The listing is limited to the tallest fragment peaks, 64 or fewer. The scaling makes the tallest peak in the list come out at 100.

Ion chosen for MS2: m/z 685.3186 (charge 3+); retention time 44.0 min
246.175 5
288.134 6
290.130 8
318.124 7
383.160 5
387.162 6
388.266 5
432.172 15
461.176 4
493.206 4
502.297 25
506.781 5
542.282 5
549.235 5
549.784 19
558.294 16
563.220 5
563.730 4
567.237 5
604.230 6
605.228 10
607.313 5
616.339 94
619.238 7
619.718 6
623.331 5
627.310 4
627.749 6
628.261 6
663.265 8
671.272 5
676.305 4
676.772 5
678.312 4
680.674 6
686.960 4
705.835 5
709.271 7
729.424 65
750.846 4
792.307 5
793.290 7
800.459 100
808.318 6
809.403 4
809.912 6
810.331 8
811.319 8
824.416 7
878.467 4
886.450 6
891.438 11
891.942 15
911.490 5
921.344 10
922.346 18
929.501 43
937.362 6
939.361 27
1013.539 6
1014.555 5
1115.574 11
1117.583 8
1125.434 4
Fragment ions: 502.30 = y_4 | 616.34 = y_5 | 729.42 = y_6 | 800.46 = y_7 | 929.50 = y_8 | 1115.57 = y_9 | 558.29 = y_9 2+ | 318.12 = b_2 | 432.17 = b_3 | 709.27 = b_5 | 939.36 = b_7 | 1125.43 = b_8 | 911.49 = y_8-H2O | 549.78 = y_9-NH3 2+ | 792.31 = b_6-H2O | 793.29 = b_6-NH3 | 921.34 = b_7-H2O | 922.35 = b_7-NH3 | 290.13 = a_2 | 387.16 = internal WEA | 493.21 = internal NYNT
Top candidate: MWNYNTEWEALNDVLR
Conf.: very high, 99%
Theoretical neutral mass: 2052.9364 Da | Precursor mass error: -1.2 ppm | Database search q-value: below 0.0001 | Neutral mass: 2052.934 Da

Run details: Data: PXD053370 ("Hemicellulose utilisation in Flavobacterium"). Material from Flavobacterium sp. F52 was analysed. Sample conditions: material: whole cells; medium: minimal A medium with glucose. The digesting enzyme was trypsin. Acquisition was done on Orbitrap Fusion.